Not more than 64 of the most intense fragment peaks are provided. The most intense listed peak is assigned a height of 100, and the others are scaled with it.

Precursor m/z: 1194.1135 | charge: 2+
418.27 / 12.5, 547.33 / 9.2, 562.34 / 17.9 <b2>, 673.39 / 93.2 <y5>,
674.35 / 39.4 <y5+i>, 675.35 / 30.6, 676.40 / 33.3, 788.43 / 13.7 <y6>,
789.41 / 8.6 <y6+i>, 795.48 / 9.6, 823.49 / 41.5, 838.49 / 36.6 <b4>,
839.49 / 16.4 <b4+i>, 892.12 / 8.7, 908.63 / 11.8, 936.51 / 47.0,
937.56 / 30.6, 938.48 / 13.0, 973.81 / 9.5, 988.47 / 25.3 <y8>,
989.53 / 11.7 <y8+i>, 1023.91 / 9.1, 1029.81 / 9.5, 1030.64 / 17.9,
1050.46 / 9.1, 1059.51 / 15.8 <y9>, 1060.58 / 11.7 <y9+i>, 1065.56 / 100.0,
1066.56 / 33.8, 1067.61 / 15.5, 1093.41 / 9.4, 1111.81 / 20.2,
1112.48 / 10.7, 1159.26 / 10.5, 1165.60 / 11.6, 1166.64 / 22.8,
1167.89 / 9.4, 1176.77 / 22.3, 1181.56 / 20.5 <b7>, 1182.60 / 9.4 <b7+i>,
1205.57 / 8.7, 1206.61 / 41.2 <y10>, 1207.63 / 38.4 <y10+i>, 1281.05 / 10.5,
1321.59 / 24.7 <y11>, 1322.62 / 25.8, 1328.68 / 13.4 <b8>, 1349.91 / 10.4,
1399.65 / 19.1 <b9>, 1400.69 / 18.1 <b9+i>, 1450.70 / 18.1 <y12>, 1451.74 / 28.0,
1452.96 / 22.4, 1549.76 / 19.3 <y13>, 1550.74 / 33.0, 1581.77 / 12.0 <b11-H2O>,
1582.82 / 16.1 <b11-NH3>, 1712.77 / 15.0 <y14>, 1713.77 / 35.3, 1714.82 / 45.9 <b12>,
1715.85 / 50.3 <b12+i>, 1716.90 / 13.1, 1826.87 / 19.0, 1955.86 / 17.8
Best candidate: [+304.2071]-QELYVEDFASIDWLAQR
Assignment confidence: 0.99
Could also be: none in contention
Elemental formula: C103[13C]7H164N24[15N]2O33 | Monoisotopic mass: 2386.2130 Da | Precursor mass error: -0.2 ppm | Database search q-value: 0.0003 | Source protein: Lanosterol synthase (LSS, P48449) | Location: 261-277 | Measured neutral mass: 2386.212 Da | Order not fixed by the main ion series: Q1-E2, S10-I11, W13-R17

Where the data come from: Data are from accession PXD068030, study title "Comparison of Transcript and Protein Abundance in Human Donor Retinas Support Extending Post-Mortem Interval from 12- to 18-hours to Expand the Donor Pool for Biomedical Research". The sample was sourced from Homo sapiens. The digestion used trypsin. Instrument = Orbitrap Eclipse; fragmentation = CID. Fragment m/z values are accurate only to about 0.5.